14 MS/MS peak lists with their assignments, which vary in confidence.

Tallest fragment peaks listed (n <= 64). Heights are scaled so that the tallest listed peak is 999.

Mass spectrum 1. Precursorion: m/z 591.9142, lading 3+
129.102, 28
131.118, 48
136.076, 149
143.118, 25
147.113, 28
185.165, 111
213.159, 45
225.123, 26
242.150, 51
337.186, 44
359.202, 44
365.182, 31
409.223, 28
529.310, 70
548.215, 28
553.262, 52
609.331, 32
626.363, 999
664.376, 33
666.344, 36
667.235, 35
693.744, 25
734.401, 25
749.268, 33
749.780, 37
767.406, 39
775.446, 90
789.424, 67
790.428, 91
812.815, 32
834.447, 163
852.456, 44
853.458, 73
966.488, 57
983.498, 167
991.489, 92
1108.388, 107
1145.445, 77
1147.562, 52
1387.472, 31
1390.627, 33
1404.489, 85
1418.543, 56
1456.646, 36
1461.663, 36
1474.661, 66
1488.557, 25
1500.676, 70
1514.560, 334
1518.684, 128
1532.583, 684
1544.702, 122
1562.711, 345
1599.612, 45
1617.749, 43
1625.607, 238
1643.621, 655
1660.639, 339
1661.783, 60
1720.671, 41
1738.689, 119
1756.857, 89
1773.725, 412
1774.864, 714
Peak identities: {"147.113": "y1 +K", "553.262": "y5", "666.344": "y6 +L", "1418.543": "y12", "1532.583": "y13 +N", "1660.639": "y14 +Q", "242.150": "b2 +IQ", "667.235": "b6", "1108.388": "b9 +YYD", "129.102": "y1-18", "1514.560": "y13-18", "1643.621": "y14-17", "225.123": "b2-17", "1773.725": "parent", "136.076": "imm(Y)"}
Match: IQNTGDYYDLYGGEK with a calcium ion in place of two protons (+37.947 Da) (unlocalised)
Confidence: fairly confident, 90%
Taxon: Homo sapiens

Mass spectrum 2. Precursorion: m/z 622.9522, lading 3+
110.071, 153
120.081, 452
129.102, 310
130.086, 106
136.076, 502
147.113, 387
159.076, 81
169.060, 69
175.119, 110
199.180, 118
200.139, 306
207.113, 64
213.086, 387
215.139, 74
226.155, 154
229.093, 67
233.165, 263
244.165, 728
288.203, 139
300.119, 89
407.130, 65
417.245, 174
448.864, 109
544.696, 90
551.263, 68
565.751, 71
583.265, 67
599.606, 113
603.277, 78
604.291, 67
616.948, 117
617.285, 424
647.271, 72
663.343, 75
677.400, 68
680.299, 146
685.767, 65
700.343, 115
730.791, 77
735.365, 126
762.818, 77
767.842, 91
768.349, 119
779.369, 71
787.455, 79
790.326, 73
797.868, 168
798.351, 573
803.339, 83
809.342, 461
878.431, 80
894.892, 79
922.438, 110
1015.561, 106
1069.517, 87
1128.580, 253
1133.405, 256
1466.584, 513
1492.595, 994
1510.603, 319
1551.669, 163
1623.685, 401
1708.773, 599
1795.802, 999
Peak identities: {"147.113": "y1 +K", "244.165": "y2 +P", "797.868": "y13^2+", "1708.773": "y14 +N", "1795.802": "y15 +S", "159.076": "b2 +AS", "1133.405": "b10", "1510.603": "b13 +LYT", "1623.685": "b14 +I", "129.102": "y1-18", "130.086": "y1-17", "226.155": "y2-18", "1492.595": "b13-18", "616.948": "parent-18^3+", "215.139": "int(TI)", "136.076": "imm(Y)"}
Match: ASNLENSTYDLYTIPK with a calcium ion in place of two protons (+37.947 Da); the site is not settled
Confidence: tentative, 40%
Alternatives: something else (tentative, 60%)

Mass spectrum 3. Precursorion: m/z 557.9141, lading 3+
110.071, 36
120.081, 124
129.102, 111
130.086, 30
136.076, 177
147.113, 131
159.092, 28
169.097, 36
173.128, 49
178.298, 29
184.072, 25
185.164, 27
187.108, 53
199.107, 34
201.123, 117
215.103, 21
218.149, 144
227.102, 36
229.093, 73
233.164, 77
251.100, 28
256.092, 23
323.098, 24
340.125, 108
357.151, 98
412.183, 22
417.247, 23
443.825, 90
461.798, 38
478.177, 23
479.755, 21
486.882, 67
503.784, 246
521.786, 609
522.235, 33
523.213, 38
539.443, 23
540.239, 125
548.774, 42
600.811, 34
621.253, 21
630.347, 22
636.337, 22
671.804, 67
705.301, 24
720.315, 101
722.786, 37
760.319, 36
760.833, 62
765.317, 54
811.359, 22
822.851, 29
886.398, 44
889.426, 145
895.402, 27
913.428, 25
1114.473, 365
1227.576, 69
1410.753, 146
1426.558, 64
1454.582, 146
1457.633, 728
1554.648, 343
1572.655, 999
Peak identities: {"147.113": "y1 +K", "218.149": "y2 +A", "1227.576": "y11", "671.804": "y12^2+ +D", "1457.633": "y13 +D", "1572.655": "y14 +D", "215.103": "b2 +VD", "1454.582": "b13", "129.102": "y1-18", "130.086": "y1-17", "201.123": "y2-17", "720.315": "y13-18^2+", "1554.648": "y14-18", "187.108": "a2"}
Match: VDDDLGTIESLEEAK and a calcium ion in place of two protons (+37.947 Da), position not fixed by the fragments
Confidence: fairly confident, 90%
Taxon: Homo sapiens

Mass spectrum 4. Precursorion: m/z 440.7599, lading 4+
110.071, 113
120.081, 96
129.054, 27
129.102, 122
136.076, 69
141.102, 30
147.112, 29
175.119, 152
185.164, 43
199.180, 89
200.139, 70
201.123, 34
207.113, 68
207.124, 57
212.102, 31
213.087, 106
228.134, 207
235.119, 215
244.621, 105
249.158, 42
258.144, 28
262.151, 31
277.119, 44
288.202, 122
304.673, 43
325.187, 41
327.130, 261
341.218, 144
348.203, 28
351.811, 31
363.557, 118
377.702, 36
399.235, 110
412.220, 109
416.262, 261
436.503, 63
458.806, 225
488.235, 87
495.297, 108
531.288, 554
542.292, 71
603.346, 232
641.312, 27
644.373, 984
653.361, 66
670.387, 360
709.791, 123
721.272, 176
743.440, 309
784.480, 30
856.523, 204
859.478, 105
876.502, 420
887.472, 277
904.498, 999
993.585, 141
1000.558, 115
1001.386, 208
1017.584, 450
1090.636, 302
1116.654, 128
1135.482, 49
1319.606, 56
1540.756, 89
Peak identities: {"175.119": "y1 +R", "288.202": "y2 +L", "416.262": "y3 +Q", "531.288": "y4 +D", "644.373": "y5 +L", "743.440": "y6 +V", "856.523": "y7 +L", "993.585": "y8 +H", "1090.636": "y9 +P", "200.139": "b2 +KA", "670.387": "b6", "904.498": "b8 +PH", "1017.584": "b9 +L", "1116.654": "b10 +V", "399.235": "y3-17", "120.081": "b3-18^2+", "653.361": "b6-17", "887.472": "b8-17", "1000.558": "b9-17", "876.502": "a8", "436.503": "parent-17^4+", "207.124": "int(PH-28)", "213.087": "int(DP)", "235.119": "int(PH)", "348.203": "int(PHL)", "110.071": "imm(H)"}
Match: KAGK(cam)LDPHLVLDQLR
Confidence: tentative, 60%
Alternatives: (cam)-KAGKLDPHLVLDQLR (doubtful, 5%); KAGKLD(cam)PHLVLDQLR (doubtful, 5%); something else (doubtful, 30%)

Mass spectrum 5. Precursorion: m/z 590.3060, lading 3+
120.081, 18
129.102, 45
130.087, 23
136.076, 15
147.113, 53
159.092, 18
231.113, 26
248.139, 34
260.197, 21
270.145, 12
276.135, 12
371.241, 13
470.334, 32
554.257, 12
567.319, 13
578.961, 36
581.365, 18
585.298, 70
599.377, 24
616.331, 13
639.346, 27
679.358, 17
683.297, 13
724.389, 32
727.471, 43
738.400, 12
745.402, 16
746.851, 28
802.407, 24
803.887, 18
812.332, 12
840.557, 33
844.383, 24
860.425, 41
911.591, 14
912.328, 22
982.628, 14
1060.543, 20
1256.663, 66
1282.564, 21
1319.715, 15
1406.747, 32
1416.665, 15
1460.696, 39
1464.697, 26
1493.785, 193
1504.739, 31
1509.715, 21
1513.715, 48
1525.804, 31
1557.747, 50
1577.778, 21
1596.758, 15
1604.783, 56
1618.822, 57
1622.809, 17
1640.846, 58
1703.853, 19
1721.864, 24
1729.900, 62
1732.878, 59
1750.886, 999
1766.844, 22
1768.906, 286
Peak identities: {"147.113": "y1 +K", "260.197": "y2 +I", "470.334": "y4 +PI", "599.377": "y5 +E", "727.471": "y6 +K", "840.557": "y7 +L", "911.591": "y8 +A", "982.628": "y9 +A", "1319.715": "y12 +ADE(na)", "1406.747": "y13 +S", "1493.785": "y14 +S", "1640.846": "y15 +F", "276.135": "b2 +QF", "1509.715": "b14", "1622.809": "b15 +I", "129.102": "y1-18", "130.087": "y1-17", "581.365": "y5-18", "616.331": "y11-17^2+", "912.328": "b9-17", "1282.564": "b12-17", "746.851": "b14-17^2+", "1604.783": "b15-18", "248.139": "a2", "1768.906": "parent", "120.081": "imm(F)"}
Match: QFSSADEAALKEPIIK with a sodium ion in place of a proton (+21.982 Da) (unlocalised)
Confidence: fairly confident, 90%
Taxon: Homo sapiens

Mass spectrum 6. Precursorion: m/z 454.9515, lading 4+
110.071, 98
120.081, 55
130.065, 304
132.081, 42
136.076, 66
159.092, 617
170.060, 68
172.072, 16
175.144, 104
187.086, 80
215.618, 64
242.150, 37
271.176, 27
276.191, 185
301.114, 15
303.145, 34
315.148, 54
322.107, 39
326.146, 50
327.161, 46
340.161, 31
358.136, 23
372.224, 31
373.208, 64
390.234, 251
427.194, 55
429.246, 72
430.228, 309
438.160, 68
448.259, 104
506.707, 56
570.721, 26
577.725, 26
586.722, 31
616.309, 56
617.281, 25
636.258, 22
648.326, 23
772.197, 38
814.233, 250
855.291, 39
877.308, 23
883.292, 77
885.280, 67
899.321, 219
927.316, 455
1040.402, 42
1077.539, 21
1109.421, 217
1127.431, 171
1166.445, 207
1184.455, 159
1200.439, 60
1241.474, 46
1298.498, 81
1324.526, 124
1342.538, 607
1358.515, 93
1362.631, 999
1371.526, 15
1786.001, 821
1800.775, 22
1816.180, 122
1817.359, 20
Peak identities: none made
Match: unassigned

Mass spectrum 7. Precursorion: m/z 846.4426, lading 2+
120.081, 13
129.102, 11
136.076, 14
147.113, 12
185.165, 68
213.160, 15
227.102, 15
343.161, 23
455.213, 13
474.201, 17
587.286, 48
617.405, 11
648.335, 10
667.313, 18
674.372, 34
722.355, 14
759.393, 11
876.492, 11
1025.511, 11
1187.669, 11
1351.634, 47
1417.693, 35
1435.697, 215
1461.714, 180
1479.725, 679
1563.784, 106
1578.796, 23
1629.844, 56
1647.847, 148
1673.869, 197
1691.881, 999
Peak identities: {"147.113": "y1 +K", "674.372": "y6", "1479.725": "y13", "1578.796": "y14 +V", "213.160": "b2 +LV", "129.102": "y1-18", "1461.714": "y13-18", "185.165": "a2", "1691.881": "parent"}
Match: LVPELDTIVPLESTK, carrying a calcium ion in place of two protons (+37.947 Da) at an undetermined site
Confidence: tentative, 40%
Alternatives: something else (tentative, 60%)

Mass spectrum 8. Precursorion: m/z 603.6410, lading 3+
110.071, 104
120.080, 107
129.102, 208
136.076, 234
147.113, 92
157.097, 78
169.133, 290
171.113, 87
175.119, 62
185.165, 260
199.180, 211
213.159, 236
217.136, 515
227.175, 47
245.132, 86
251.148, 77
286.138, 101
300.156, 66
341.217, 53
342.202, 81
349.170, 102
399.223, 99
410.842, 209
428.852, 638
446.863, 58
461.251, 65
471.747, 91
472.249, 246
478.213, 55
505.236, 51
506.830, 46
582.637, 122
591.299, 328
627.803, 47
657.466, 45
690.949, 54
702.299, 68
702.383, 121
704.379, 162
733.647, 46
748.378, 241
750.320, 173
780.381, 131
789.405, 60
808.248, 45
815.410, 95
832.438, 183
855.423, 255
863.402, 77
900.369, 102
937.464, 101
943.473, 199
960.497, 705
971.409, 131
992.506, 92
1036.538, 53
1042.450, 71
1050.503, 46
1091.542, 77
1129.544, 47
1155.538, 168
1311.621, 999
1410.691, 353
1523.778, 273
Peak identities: {"175.119": "y1 +R", "900.369": "y7", "971.409": "y8 +A", "1042.450": "y9 +A", "1155.538": "y10 +L", "627.803": "y11^2+ +V", "1311.621": "y12 +G", "1410.691": "y13 +V", "1523.778": "y14 +L", "855.423": "y16^2+ +GE", "157.097": "b2 +VG", "286.138": "b3 +E", "399.223": "b4 +L", "780.381": "b15-18^2+", "129.102": "a2", "300.156": "int(GEL)", "341.217": "int(GVLA)", "342.202": "int(ELV)", "110.071": "imm(H)"}
Match: VGELVGVLAAH(cam)C(cam)QGEGR
Confidence: leaning, 65%
Alternatives: VGELVGVLAAHC(cam)QGE(cam)GR (doubtful, 5%); something else (doubtful, 30%)

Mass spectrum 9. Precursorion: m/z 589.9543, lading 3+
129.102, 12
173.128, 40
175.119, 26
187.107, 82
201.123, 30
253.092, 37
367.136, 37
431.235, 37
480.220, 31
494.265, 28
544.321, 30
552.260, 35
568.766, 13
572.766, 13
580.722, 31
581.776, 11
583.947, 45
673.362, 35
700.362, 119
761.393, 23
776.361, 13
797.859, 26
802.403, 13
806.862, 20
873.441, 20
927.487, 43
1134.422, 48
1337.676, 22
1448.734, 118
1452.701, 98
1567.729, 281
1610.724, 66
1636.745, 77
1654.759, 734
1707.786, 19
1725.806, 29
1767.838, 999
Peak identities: {"175.119": "y1 +R", "431.235": "y3 +QQ", "544.321": "y4 +I", "673.362": "y5 +E", "802.403": "y6 +E", "494.265": "y8^2+ +GK", "1452.701": "y12", "1567.729": "y13 +D", "1654.759": "y14 +S", "552.260": "y14^3+", "201.123": "b2 +LS", "1636.745": "y14-18", "173.128": "a2", "583.947": "parent-18^3+", "1767.838": "parent"}
Match: LSDDNTIGKEEIQQR plus a sodium ion in place of a proton (+21.982 Da), site not determined
Confidence: fairly confident, 90%
Taxon: Homo sapiens

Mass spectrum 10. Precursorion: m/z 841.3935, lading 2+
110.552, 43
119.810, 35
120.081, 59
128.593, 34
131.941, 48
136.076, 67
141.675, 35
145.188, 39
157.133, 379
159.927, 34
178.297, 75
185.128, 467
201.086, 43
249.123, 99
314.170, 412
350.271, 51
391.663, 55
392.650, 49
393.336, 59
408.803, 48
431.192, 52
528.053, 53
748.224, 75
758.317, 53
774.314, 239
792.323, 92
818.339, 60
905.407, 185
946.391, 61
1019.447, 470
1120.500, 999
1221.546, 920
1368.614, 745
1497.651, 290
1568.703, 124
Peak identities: {"792.323": "y6", "905.407": "y7 +L", "1019.447": "y8 +N", "1120.500": "y9 +T", "1221.546": "y10 +T", "1368.614": "y11 +F", "1497.651": "y12 +E", "1568.703": "y13 +A", "185.128": "b2 +IA", "314.170": "b3 +E", "774.314": "y6-18", "157.133": "a2", "201.086": "int(AE)", "249.123": "int(FT)", "120.081": "imm(F)"}
Match: IAEFTTNLT(fo)EEEEK
Confidence: fairly confident, 85%
Alternatives: something else (doubtful, 15%)
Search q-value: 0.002; Taxon: Homo sapiens

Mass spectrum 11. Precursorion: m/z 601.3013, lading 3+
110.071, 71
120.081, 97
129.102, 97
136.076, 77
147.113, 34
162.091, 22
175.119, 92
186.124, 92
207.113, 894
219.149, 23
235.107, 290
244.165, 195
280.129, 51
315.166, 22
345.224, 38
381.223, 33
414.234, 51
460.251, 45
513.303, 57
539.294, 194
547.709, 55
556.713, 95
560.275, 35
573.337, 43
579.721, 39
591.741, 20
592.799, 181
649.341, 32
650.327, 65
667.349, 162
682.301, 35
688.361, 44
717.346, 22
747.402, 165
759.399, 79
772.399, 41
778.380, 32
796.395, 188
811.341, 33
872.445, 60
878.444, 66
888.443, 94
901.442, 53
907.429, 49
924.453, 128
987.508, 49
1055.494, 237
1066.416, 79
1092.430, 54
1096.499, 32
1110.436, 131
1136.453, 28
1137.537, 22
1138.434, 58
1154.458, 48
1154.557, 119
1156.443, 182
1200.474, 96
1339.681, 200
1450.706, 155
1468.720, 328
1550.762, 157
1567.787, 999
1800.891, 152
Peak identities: {"147.113": "y1 +K", "244.165": "y2 +P", "381.223": "y3 +H", "539.294": "y5 +GT", "667.349": "y6 +Q", "796.395": "y7 +E", "924.453": "y8 +Q", "1055.494": "y9 +M", "1154.557": "y10 +V", "1339.681": "y11 +K(cam)", "1468.720": "y12 +E", "1567.787": "y13 +V", "235.107": "b2 +SF", "747.402": "b6", "878.444": "b7 +M", "129.102": "y1-18", "649.341": "y6-18", "650.327": "y6-17", "778.380": "y7-18", "907.429": "y8-17", "1137.537": "y10-17", "1450.706": "y12-18", "1550.762": "y13-17", "207.113": "a2", "901.442": "parent^2+", "315.166": "int(EK(cam))", "414.234": "int(VEK(cam))", "513.303": "int(VEK(cam)V)", "110.071": "imm(H)", "120.081": "imm(F)"}
Match: SFVEK(cam)VMQEQGTHPK
Confidence: leaning, 80%
Alternatives: SFVE(cam)KVMQEQGTHPK (doubtful, 10%)
Taxon: Homo sapiens

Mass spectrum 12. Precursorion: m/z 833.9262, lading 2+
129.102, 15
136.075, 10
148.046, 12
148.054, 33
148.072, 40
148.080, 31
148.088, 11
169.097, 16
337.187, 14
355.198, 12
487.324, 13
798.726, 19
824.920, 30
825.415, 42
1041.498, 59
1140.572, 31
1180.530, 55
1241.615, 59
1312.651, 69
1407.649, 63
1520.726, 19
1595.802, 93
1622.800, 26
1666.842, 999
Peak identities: {"487.324": "y4", "1041.498": "y9", "1140.572": "y10 +V", "1241.615": "y11 +T", "1312.651": "y12 +A", "1595.802": "y15 +PSV", "169.097": "b2 +AP", "355.198": "b4 +SV", "1180.530": "b12", "1407.649": "b14 +LN", "1520.726": "b15 +L", "129.102": "y1-18", "337.187": "b4-18", "824.920": "parent-18^2+", "825.415": "parent-17^2+", "1666.842": "parent"}
Match: APSVATVGSIC(cam)DLNLK and a sodium ion in place of a proton (+21.982 Da), position not fixed by the fragments
Confidence: fairly confident, 90%
Taxon: Homo sapiens

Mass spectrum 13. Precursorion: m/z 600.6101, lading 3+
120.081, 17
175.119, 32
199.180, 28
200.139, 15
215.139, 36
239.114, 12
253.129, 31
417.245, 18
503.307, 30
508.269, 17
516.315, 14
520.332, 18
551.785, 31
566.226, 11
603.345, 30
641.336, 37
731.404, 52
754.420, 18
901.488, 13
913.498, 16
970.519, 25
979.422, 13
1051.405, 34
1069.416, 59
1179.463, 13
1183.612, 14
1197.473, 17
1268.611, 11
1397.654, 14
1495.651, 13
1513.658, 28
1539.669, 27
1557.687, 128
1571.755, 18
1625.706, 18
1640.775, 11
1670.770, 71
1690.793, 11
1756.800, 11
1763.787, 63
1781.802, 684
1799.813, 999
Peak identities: {"175.119": "y1 +R", "417.245": "y3 +LE", "516.315": "y4 +V", "603.345": "y5 +S", "731.404": "y6 +Q", "1397.654": "y12", "1557.687": "y13 +C(cam)", "1670.770": "y14 +I", "1069.416": "b9", "1197.473": "b10 +Q", "1625.706": "b14", "1539.669": "y13-18", "1051.405": "b9-18", "1179.463": "b10-18", "215.139": "a2", "1799.813": "parent"}
Match: EIC(cam)ELTGIDQSVLER with a calcium ion in place of two protons (+37.947 Da) (unlocalised)
Confidence: fairly confident, 90%
Taxon: Homo sapiens

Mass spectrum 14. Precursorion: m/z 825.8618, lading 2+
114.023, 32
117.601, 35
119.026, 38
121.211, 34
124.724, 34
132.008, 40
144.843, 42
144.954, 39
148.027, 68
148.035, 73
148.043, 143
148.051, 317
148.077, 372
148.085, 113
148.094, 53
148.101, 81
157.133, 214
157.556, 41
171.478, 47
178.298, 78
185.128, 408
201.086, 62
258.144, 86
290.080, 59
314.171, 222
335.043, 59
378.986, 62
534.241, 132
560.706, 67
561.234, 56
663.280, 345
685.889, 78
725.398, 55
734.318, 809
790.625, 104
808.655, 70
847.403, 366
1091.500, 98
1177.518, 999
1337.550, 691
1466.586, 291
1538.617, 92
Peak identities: {"534.241": "y4", "663.280": "y5 +E", "734.318": "y6 +A", "847.403": "y7 +L", "1177.518": "y10 +SS(fo)Q", "1337.550": "y11 +C(cam)", "1466.586": "y12 +E", "185.128": "b2 +IA", "314.171": "b3 +E", "561.234": "b5 +C(cam)S", "258.144": "y2-18", "157.133": "a2", "201.086": "int(AE)", "290.080": "int(EC(cam))"}
Match: IAEC(cam)SS(fo)QLAEEEEK
Confidence: leaning, 80%
Alternatives: IAEC(cam)S(fo)SQLAEEEEK (doubtful, 10%)
Taxon: Homo sapiens

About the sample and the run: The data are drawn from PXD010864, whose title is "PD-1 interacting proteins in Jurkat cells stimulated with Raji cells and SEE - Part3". The sample originates from Homo sapiens. Protease: trypsin. Measured on Orbitrap Fusion Lumos. The peak lists were processed by MaxQuant, which moves fragments of known charge to their 1+ m/z.